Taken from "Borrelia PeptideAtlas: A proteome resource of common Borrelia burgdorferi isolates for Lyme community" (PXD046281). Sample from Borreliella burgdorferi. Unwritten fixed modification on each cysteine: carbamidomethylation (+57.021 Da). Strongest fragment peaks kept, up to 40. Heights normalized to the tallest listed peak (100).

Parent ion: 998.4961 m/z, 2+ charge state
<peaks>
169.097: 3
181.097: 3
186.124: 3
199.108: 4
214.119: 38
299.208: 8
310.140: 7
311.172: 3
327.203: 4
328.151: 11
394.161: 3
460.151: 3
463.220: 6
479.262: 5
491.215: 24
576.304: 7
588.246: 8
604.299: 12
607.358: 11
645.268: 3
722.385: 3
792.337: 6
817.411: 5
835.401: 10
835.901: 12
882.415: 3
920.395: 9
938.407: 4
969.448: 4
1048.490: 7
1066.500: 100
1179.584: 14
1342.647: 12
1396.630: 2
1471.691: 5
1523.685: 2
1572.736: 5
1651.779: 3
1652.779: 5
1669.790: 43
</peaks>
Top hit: GGVIPTEYIPSCDKGFQK, 99%
Modifications: only the fixed ones | Molecular formula: C89H138N22O28S | Monoisotopic mass: 1994.9772 Da | Mass error: +0.2 ppm | Explained intensity: 90% | Neutral mass: 1994.978 Da
Assigned peaks: 479.26 (y4) | 607.36 (y5 +K) | 722.39 (y6 +D) | 882.42 (y7 +C) | 969.45 (y8 +S) | 1066.50 (y9 +P) | 1179.58 (y10 +I) | 1342.65 (y11 +Y) | 1471.69 (y12 +E) | 1572.74 (y13 +T) | 1669.79 (y14 +P) | 835.40 (y14²⁺) | 214.12 (b3 +GGV) | 327.20 (b4 +I) | 817.41 (b8) | 1048.49 (y9-H2O) | 1651.78 (y14-H2O) | 1652.78 (y14-NH3) | 186.12 (a3) | 299.21 (a4) | 181.10 (internal PT-H2O) | 199.11 (internal PT) | 310.14 (internal PTE-H2O) | 328.15 (internal PTE) | 394.16 (internal TEY) | 460.15 (internal PSCD) | 491.22 (internal PTEY) | 588.25 (internal PSCDK) | 604.30 (internal PTEYI) | 645.27 (internal PSCDKG) | 835.90 (y14²⁺ M+1)